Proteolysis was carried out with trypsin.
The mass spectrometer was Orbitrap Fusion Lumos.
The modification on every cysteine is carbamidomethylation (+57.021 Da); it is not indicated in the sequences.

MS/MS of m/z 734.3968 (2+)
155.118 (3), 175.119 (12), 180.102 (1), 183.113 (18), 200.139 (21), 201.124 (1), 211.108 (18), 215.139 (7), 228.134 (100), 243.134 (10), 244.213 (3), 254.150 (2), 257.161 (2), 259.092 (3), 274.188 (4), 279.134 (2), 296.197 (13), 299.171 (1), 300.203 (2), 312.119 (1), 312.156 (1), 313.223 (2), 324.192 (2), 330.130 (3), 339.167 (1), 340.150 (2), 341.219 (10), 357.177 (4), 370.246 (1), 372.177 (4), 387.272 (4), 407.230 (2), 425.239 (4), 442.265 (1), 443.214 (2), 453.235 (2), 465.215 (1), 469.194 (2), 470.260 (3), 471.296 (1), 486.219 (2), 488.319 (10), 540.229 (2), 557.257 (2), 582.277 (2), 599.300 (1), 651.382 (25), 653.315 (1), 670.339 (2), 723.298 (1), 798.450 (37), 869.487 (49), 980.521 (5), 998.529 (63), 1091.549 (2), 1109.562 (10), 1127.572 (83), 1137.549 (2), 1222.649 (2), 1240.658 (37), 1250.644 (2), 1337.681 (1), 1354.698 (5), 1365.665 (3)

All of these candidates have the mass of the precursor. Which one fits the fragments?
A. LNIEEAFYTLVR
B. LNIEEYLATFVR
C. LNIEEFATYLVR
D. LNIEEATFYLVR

A

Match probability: 99%
Fragment annotation: 175.119 y1; 200.139 a2; 211.108 b2-NH3; 215.139 int. TL; 228.134 b2; 243.134 int. IE; 257.161 y2-NH3; 259.092 int. EE; 274.188 y2; 312.119 int. EEA-H2O; 313.223 a3; 324.192 b3-NH3; 330.130 int. EEA; 339.167 int. NIE-H2O; 341.219 b3; 357.177 int. NIE; 370.246 y3-NH3; 372.177 int. IEE; 387.272 y3; 442.265 a4; 443.214 int. IEEA; 453.235 b4-NH3; 470.260 b4; 471.296 y4-NH3; 486.219 int. NIEE; 488.319 y4; 582.277 b5-NH3; 599.300 b5; 651.382 y5; 653.315 b6-NH3; 670.339 b6; 798.450 y6; 869.487 y7; 980.521 y8-H2O; 998.529 y8; 1109.562 y9-H2O; 1127.572 y9; 1222.649 y10-H2O; 1240.658 y10; 1337.681 y11-NH3; 1354.698 y11